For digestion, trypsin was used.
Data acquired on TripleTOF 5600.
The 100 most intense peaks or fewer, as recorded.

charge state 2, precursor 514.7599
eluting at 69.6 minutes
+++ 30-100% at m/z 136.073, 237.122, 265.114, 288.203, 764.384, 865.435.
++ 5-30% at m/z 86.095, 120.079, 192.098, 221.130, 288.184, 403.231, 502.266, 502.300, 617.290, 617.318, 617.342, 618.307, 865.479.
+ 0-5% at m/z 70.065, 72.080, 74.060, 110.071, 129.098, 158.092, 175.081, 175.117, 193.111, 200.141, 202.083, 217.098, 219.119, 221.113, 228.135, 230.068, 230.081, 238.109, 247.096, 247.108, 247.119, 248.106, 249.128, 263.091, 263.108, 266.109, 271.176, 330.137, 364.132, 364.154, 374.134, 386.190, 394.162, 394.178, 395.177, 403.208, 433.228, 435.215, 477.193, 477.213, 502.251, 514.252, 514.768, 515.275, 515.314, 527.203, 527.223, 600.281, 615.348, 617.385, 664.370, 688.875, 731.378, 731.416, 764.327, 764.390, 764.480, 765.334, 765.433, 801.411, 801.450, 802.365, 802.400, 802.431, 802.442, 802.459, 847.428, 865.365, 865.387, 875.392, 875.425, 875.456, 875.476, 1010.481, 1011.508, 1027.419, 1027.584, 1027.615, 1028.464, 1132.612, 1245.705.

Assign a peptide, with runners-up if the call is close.
1. YTFDVDLR	99%

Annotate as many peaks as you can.
y1 = 175.117 | y2 = 288.203 | y3 = 403.231 | y4 = 502.300 | y5 = 617.318 | y6 = 764.390 | y7 = 865.435 | y7++ = 433.228 | b2 = 265.114 | b4 = 527.223 | y1-NH3 = 158.092 | y2-NH3 = 271.176 | y3-NH3 = 386.190 | y5-NH3 = 600.281 | y7-H2O = 847.428 | b2-H2O = 247.108 | b3-H2O = 394.178 | a1 = 136.073 | a2 = 237.122 | TFD internal = 364.154 | FDVD internal = 477.193 | imm. V = 72.080 | imm. T = 74.060 | imm. L/I = 86.095 | imm. F = 120.079